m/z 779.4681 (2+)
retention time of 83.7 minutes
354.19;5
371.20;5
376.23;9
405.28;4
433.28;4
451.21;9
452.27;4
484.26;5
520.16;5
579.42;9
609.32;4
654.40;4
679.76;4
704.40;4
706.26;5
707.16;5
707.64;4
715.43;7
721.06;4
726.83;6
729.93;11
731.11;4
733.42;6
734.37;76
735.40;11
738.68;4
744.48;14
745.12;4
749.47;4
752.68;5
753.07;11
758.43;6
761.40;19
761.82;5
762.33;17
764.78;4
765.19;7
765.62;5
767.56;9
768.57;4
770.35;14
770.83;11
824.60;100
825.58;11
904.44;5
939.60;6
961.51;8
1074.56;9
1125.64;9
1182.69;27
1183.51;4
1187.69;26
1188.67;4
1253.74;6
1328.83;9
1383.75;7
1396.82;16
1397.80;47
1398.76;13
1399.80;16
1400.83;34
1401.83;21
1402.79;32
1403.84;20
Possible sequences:
1. [TMTpro]-AGSVDGLGLLPVR, probability 0.99
Modified residues: a TMTpro tag on the N-terminus; Elemental formula: C63[13C]7H121N17[15N]2O20; Calculated monoisotopic mass: 1556.9211 Da; Share of listed intensity explained: 48%; Backbone bonds with an ion: 10 of 12; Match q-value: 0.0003; Organism: Streptomyces formicae; Precursor neutral mass: 1556.922 Da; Order not shown by the fragments: S3-V4, P11-V12
Marked peaks: 371.20 (y3); 484.26 (y4); 654.40 (y6); 767.56 (y7); 824.60 (y8); 939.60 (y9); 1125.64 (y11); 1182.69 (y12); 376.23 (b1); 433.28 (b2); 734.37 (b5); 904.44 (b7); 961.51 (b8); 1074.56 (b9); 1187.69 (b10); 1383.75 (b12); 354.19 (y3-NH3); 579.42 (y5-H2O); 749.47 (y7-H2O); 405.28 (a2); 770.35 (parent-H2O++); 735.40 (b5 M+1); 768.57 (y7 M+1); 825.58 (y8 M+1); 1183.51 (y12 M+1); 1188.67 (b10 M+1)

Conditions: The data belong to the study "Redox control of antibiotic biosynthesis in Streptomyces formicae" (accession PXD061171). The biological material was derived from Streptomyces formicae. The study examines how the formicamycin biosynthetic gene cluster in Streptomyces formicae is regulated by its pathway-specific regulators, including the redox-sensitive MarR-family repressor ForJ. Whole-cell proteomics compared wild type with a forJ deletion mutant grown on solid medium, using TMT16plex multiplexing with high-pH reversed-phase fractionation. Sample conditions: material: whole-cell biomass; medium: SFM agar; time: 5 days growth. Enzyme: trypsin. Spectra from Orbitrap Eclipse, fragmentation method CID. MS2 resolution: low (0.5 m/z tolerance).